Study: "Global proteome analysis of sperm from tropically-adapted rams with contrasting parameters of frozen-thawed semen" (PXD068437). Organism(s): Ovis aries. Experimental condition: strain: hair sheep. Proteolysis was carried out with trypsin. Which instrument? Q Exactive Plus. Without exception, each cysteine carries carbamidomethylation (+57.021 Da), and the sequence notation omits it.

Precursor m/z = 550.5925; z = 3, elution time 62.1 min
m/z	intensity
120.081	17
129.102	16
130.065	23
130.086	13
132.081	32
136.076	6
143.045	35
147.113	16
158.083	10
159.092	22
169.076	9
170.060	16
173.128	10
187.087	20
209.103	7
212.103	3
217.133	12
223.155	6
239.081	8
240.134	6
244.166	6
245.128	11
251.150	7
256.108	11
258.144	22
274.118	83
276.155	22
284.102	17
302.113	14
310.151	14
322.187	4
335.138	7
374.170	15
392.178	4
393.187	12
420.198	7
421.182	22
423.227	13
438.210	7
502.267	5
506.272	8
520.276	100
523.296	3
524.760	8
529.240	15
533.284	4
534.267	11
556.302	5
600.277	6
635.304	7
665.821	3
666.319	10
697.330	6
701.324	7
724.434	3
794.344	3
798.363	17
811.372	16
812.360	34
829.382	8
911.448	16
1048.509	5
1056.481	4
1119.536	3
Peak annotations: {"520.276": "y4", "274.118": "a2", "159.092": "immonium W", "276.155": "y2", "258.144": "y2-H2O", "120.081": "immonium F", "798.363": "y6", "284.102": "b2-H2O", "911.448": "y7", "147.113": "y1", "129.102": "y1-H2O", "374.170": "internal-PFE", "529.240": "internal-HIYD", "302.113": "b2", "310.151": "internal-TAH", "130.086": "y1-NH3", "423.227": "y3", "217.133": "internal-PF-CO", "245.128": "internal-PF", "666.319": "y11-NH3(2+)", "524.760": "y8(2+)", "251.150": "internal-HI", "635.304": "y5", "438.210": "internal-QTAH", "209.103": "internal-AH", "223.155": "internal-HI-CO", "136.076": "immonium Y", "502.267": "y4-H2O", "1048.509": "y8", "322.187": "internal-AHI", "392.178": "internal-IYD", "1119.536": "y9", "665.821": "y11-H2O(2+)"}
Peptide candidates:
  DWQTAHIYDPFEK - 99%
Modified residues: none | Elemental formula: C77H104N18O23 | Precursor mass error: +2.1 ppm | Share of listed intensity explained: 60% | Backbone bonds with an ion: 10 of 12 | Measured neutral mass: 1648.756 Da | Termini: one end was not made by the enzyme